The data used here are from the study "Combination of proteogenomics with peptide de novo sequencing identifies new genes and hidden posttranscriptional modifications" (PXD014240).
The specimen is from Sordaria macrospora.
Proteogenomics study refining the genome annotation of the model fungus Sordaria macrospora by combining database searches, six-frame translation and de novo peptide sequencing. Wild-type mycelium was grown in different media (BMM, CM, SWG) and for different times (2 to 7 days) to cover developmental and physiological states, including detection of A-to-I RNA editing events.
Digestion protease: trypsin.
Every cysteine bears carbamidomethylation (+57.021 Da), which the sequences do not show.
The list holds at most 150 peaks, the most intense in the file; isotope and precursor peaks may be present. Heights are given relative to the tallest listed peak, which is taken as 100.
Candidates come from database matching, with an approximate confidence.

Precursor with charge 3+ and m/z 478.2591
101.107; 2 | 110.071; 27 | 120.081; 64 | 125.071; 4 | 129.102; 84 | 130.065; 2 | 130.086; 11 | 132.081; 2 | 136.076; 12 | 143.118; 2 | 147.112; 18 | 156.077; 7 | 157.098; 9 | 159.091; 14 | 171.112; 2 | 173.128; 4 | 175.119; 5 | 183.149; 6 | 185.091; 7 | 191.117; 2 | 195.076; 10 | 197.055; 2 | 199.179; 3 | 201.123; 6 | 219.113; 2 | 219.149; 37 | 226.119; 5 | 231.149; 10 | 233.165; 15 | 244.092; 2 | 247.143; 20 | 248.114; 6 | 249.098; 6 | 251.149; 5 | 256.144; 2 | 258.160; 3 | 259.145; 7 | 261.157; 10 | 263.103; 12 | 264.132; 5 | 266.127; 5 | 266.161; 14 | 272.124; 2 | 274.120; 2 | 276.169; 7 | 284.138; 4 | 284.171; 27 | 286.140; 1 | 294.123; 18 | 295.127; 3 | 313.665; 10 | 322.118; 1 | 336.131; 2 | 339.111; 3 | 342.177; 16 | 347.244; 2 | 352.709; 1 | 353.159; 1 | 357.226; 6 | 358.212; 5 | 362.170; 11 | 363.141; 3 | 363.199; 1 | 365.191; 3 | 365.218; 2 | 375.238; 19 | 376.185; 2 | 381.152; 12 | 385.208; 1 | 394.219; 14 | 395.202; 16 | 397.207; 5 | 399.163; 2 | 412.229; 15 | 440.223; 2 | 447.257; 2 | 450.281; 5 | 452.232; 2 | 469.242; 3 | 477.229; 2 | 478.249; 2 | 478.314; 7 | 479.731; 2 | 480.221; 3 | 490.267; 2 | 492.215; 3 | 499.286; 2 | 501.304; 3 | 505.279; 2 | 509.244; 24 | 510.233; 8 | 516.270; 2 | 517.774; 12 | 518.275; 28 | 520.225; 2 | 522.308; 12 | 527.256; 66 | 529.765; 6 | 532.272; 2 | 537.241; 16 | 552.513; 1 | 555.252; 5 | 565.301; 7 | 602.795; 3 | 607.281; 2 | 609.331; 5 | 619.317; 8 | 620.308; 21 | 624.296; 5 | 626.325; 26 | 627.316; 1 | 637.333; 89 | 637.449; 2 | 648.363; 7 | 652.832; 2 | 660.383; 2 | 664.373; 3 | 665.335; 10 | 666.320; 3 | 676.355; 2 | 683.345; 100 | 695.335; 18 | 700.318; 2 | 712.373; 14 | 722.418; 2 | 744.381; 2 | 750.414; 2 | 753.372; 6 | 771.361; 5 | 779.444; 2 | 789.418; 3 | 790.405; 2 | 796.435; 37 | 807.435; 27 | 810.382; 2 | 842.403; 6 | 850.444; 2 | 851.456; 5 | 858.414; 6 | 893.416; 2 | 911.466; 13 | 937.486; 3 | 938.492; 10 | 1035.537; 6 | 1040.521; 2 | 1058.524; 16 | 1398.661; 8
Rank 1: KFVFDLGVDQHK (prob. 99%)
Molecular formula: C67H101N17O18
Calculated mass: 1431.7510 Da
Share of listed intensity explained: 67%
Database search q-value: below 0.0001
Protein match: Amidohydrolase-related domain-containing protein (SMACR_03114, A0A8S9A0P8)
Location: 171-182
Organism: Sordaria macrospora
Residues whose order the peaks leave open: none
Explained peaks:
101.11: a(1)
110.07: H immonium
120.08: F immonium
129.10: y(1)-H2O
130.09: y(1)-NH3
143.12: int. LG-CO
147.11: y(1)
157.10: int. GV
171.11: int. LG
219.15: int. FV-CO
244.09: int. DQ
247.14: int. FV
258.16: b(2)-H2O
259.15: b(2)-NH3
263.10: int. FD
264.13: y(4)++
266.16: y(2)-H2O
272.12: int. GVD
276.17: b(2)
284.17: y(2)
286.14: int. DLG
313.67: y(5)++
342.18: y(6)++
347.24: a(3)
357.23: b(3)-H2O
358.21: b(3)-NH3
362.17: int. VFD
375.24: b(3)
376.19: int. FDL
381.15: int. DQH
385.21: int. DLGV
394.22: y(3)-H2O
395.20: y(3)-NH3
412.23: y(3)
480.22: int. VDQH
505.28: b(4)-NH3
509.24: y(4)-H2O
510.23: y(4)-NH3
522.31: b(4)
527.26: y(4)
529.77: y(9)++
619.32: b(5)-H2O
620.31: b(5)-NH3
626.33: y(5)
637.33: b(5)
652.83: y(11)++
665.34: y(6)-H2O
666.32: y(6)-NH3
683.35: y(6)
722.42: a(6)
750.41: b(6)
779.44: a(7)
790.41: b(7)-NH3
796.44: y(7)
807.44: b(7)
1040.52: y(9)-H2O
1058.52: y(9)